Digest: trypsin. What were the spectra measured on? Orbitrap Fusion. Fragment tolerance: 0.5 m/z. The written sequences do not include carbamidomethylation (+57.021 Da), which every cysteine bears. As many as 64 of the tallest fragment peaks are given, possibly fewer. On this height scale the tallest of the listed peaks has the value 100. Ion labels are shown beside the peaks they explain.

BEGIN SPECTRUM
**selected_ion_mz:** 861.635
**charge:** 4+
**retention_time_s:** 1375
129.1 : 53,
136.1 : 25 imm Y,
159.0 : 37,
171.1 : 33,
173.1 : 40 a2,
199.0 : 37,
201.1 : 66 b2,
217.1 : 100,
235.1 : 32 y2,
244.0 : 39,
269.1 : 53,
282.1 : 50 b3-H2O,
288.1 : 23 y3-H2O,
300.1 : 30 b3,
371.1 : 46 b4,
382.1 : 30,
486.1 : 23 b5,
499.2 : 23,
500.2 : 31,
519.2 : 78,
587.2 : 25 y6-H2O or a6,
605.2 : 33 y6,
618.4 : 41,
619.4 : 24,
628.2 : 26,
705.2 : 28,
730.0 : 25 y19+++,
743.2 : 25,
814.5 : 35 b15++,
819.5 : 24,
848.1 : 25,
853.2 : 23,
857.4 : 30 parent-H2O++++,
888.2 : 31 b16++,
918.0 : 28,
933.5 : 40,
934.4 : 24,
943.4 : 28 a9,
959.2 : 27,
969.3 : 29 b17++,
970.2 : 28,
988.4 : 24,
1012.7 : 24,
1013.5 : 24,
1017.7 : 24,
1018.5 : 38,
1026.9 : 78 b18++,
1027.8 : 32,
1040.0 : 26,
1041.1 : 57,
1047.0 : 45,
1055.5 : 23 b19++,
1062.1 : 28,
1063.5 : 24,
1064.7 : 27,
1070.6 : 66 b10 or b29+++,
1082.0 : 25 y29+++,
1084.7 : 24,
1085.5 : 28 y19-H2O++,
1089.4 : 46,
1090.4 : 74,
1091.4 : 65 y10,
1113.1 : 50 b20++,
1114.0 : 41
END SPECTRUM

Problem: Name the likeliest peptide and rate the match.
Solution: {"ISVADEDKLVDAKNEFYDGDQDQDKPDSAES": "99%"}

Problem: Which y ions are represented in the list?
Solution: y2, y6, y10, y19 and y29.